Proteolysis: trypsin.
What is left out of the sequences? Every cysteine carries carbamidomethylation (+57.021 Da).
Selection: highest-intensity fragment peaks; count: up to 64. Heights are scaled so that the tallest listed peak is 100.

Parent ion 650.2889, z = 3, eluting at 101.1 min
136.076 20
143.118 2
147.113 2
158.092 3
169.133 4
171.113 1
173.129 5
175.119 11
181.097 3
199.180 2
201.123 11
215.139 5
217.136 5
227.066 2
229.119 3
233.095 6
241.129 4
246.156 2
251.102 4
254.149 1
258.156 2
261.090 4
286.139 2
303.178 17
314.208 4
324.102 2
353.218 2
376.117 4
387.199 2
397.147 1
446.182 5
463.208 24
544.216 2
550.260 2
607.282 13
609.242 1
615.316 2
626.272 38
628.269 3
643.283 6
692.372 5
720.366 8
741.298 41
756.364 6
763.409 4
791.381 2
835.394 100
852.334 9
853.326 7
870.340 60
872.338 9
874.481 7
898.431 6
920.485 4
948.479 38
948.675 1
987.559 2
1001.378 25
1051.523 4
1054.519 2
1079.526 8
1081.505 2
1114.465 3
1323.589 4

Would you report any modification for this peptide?
No.

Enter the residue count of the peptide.
The peptide is 16 residues long.

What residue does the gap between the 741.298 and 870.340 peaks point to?
A gap of 129.042 fits glutamate (E), residue mass 129.043.

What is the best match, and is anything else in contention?
TREYGLDLMEDYCGAR (99%)

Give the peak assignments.
175.119 y1, 246.156 y2, 303.178 y3, 463.208 y4, 626.272 y5, 741.298 y6, 870.340 y7, 1001.378 y8, 1114.465 y9, 258.156 b2, 387.199 b3, 550.260 b4, 607.282 b5, 720.366 b6, 835.394 b7, 948.479 b8, 1079.526 b9, 1323.589 b11, 158.092 y1-NH3, 446.182 y4-NH3, 609.242 y5-NH3, 852.334 y7-H2O, 241.129 b2-NH3, 692.372 a6, 920.485 a8, 1051.523 a9, 143.118 GL-CO internal, 171.113 GL internal, 201.123 LD-CO internal, 229.119 LD internal, 233.095 ME-CO internal, 261.090 ME internal, 286.139 GLD internal, 324.102 YC internal, 376.117 MED internal, 136.076 Imm-Y

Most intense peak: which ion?
For m/z 835.394, the assignment is b7: the first 7 residues (TREYGLD), charge 1+.

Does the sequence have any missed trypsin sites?
Yes; the enzyme missed 1, after R2.

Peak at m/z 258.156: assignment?
The peak at m/z 258.156 comes from b2, that is, the first 2 residues (TR), charge 1+.